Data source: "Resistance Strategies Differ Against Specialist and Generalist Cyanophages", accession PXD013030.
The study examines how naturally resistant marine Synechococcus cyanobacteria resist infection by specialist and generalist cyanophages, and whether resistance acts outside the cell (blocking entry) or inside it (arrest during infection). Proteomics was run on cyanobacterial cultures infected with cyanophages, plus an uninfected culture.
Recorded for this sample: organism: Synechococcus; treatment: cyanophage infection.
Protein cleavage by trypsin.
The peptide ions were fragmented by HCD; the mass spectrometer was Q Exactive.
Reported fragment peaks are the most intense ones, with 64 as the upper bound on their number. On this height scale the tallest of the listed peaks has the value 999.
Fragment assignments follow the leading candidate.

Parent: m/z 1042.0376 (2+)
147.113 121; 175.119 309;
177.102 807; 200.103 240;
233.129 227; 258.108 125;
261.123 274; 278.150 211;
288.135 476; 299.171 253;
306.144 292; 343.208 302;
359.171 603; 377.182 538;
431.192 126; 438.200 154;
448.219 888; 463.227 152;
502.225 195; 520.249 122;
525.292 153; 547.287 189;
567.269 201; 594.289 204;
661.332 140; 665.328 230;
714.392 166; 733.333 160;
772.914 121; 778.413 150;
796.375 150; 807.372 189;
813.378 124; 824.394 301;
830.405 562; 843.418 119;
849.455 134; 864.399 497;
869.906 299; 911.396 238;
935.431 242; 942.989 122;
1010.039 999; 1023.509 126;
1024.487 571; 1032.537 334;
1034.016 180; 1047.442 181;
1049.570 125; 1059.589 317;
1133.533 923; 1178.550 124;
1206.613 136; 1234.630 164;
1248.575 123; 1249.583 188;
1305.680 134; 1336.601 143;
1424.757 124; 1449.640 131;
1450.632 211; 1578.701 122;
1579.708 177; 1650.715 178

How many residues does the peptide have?
Residue count: 20.

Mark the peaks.
147.11 [y1] | 200.10 [b2] | 299.17 [b3] | 438.20 [y4] | 463.23 [internal HDLP] | 520.25 [y5-17] | 594.29 [y6] | 665.33 [y7] | 778.41 [y8] | 796.38 [b7] | 843.42 [y16^2] | 849.46 [y9] | 911.40 [b8] | 1010.04 [precursor-64^2] | 1024.49 [b9] | 1059.59 [y11] | 1234.63 [b11] | 1424.76 [y14]

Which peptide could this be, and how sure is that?
  AQVVTC[Carbamidomethyl]HDLPIALAGVM[Oxidation]GSK	almost certain

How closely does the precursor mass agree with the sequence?
Theory gives m/z 1042.0374; the error is then +0.2 ppm.

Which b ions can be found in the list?
b2, b3, b7, b8, b9 and b11.